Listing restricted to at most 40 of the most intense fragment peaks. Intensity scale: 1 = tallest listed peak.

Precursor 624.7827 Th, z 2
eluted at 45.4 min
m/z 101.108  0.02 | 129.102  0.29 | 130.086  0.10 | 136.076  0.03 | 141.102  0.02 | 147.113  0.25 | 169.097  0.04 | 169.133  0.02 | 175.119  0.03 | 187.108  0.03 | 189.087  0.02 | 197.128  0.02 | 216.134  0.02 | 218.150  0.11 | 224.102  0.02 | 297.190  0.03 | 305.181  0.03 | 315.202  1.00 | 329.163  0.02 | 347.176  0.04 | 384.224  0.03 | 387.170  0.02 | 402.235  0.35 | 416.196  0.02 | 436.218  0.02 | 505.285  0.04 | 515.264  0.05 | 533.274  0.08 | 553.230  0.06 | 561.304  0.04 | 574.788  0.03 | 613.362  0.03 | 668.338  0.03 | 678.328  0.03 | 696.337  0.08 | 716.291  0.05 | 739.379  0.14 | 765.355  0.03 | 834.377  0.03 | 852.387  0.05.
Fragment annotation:
a1: 101.108
y1-H2O: 129.102
y1-NH3: 130.086
Y immonium: 136.076
int. PA-CO: 141.102
y1: 147.113
int. PA: 169.097
int. SV: 187.108
b2: 216.134
y2: 218.150
y3-H2O: 297.190
y3: 315.202
b3-H2O: 329.163
b3: 347.176
y4-H2O: 384.224
y4: 402.235
b4-H2O: 416.196
b5-H2O: 515.264
b5: 533.274
y5: 553.230
b6-H2O: 678.328
b6: 696.337
y6: 716.291
Top hit: KSMSVYC[Trioxidation]SPAK
Assignment confidence: 0.90
Theoretical neutral mass: 1247.5526 Da
Error: -1.4 ppm
Share of listed intensity explained: 82%
Bonds covered: 8 of 10
Protein match: Sarcoplasmic/endoplasmic reticulum calcium ATPase 1 (Atp2a1, Q8R429)
Organism: Mus musculus
Precursor neutral mass: 1247.551 Da
Order not shown by the fragments: K1-S2, S4-V5

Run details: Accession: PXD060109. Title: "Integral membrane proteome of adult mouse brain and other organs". Sample from Mus musculus. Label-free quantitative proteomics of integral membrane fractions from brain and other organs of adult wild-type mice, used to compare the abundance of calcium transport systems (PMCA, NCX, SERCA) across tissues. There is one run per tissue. Recorded for this sample: genotype: wild type; material: skeletal muscle; extract: integral membrane fraction (carbonate-extracted); time: adult. The proteins underwent trypsin digestion.